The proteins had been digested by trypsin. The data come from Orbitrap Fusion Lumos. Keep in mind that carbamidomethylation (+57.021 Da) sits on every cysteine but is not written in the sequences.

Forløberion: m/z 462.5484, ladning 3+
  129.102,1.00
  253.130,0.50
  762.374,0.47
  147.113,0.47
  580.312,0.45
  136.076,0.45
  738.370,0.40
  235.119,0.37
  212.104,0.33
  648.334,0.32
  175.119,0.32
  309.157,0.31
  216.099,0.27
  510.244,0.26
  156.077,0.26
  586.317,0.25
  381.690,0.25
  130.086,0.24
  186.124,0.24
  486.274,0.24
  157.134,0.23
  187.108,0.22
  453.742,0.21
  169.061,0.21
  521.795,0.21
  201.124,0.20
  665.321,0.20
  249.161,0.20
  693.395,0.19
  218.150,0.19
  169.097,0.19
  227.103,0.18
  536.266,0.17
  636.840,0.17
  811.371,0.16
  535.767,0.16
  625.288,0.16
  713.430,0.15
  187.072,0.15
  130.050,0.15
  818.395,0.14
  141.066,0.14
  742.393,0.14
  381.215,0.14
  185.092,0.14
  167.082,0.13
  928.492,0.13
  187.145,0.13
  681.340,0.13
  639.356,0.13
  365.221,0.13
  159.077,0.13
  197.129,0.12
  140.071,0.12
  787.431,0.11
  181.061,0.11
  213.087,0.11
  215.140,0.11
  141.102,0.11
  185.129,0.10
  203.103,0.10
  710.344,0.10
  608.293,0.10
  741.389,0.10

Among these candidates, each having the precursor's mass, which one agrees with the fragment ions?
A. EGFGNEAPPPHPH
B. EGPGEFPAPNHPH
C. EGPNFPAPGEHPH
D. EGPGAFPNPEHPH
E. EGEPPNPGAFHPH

E

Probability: 0.99
Peak labels: 156.077 (y1), 159.077 (a2), 169.061 (b2-H2O), 187.072 (b2), 235.119 (y2-H2O), 253.130 (y2), 381.690 (y7(2+)), 535.767 (y10(2+)), 536.266 (y10(2+) isotope), 608.293 (y5), 665.321 (y6), 762.374 (y7)